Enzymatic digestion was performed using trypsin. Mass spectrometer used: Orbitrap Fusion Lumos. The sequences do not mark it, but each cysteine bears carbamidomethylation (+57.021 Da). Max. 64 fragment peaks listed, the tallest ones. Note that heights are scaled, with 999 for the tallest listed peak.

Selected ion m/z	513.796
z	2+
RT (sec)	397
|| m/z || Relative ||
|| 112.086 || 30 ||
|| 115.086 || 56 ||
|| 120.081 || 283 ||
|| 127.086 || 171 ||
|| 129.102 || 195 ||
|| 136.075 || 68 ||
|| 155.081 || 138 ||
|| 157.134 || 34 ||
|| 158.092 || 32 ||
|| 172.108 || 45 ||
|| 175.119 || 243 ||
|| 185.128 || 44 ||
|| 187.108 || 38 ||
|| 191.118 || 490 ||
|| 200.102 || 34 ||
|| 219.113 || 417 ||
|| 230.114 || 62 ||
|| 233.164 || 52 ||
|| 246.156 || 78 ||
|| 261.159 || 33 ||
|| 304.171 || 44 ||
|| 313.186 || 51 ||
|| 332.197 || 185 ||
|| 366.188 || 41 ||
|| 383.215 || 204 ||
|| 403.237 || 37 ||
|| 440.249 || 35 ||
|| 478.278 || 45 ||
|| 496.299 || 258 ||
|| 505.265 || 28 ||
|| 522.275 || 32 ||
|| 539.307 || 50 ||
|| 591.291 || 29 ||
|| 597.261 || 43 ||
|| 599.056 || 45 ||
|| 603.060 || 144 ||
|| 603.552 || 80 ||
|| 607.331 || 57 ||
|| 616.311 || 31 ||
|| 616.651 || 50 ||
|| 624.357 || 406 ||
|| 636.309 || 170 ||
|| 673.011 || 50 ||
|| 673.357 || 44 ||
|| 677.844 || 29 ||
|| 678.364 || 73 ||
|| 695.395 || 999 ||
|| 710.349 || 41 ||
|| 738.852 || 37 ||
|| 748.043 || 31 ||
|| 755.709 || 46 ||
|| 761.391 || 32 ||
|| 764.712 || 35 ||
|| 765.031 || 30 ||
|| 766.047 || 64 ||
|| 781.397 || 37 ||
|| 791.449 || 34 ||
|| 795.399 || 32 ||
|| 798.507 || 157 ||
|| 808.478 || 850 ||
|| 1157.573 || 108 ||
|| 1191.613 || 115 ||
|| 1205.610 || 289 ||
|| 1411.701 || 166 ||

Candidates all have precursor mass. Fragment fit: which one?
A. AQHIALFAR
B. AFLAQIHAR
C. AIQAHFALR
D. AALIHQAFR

Answer: B
Matched b and y ion counts: 4 for A, 11 for B, 4 for C and 2 for D.

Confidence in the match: 99%
Annotated peaks: y1 = 175.119; y2 = 246.156; y3 = 383.215; y4 = 496.299; y5 = 624.357; y6 = 695.395; y7 = 808.478; y8++ = 478.278; b2 = 219.113; b3 = 332.197; b4 = 403.237; y1-NH3 = 158.092; y3-NH3 = 366.188; y5-NH3 = 607.331; y5-NH3++ = 304.171; y6-NH3 = 678.364; y7-NH3 = 791.449; a2 = 191.118; int(LA-CO) = 157.134; int(AQ-CO) = 172.108; int(LA) = 185.128; int(AQ) = 200.102; int(FL-CO) = 233.164; int(FL) = 261.159; int(LAQ) = 313.186; immonium R-NH3 = 112.086; immonium F = 120.081